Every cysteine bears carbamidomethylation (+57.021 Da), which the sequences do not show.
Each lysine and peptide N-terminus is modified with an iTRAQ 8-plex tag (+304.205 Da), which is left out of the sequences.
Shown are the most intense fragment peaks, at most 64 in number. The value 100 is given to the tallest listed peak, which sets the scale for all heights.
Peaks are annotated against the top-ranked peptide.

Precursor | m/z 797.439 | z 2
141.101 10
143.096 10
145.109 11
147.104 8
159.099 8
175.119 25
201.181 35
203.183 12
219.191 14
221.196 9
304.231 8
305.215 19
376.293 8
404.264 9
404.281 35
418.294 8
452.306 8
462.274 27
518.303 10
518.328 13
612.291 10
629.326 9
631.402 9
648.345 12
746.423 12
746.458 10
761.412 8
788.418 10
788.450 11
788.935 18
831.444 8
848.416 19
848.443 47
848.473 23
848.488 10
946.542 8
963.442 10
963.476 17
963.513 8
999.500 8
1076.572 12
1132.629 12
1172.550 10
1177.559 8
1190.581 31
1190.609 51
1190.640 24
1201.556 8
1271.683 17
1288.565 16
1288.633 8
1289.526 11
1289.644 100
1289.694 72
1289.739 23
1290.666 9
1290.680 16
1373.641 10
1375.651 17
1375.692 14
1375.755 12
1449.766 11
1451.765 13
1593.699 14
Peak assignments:
| m/z | ion |
|---|---|
| 175.12 | y1 |
| 462.27 | y4 |
| 761.41 | y7 |
| 848.44 | y8 |
| 963.48 | y9 |
| 1076.57 | y10 |
| 1190.61 | y11 |
| 404.28 | b1 |
| 518.33 | b2 |
| 631.40 | b3 |
| 746.42 | b4 |
| 946.54 | b6 |
| 1132.63 | b8 |
| 376.29 | a1 |
| 788.45 | precursor-H2O^2 |
| 788.94 | precursor-NH3^2 |
| 305.22 | whole tag |
Candidates, best first:
1. VNLDSLGESISR, 99%
Modifications: only the fixed ones | Cleavages seen: 8 of 11 | Precursor neutral mass: 1592.863 Da

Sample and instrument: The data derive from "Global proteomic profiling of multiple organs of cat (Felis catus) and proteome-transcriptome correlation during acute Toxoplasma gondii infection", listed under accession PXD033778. The sample was taken from Felis catus. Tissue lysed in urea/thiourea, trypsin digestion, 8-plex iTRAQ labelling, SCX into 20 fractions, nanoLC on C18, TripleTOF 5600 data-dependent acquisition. Sample details: time: 7 days post-infection. Proteins were digested with trypsin. The instrument used was TripleTOF 5600.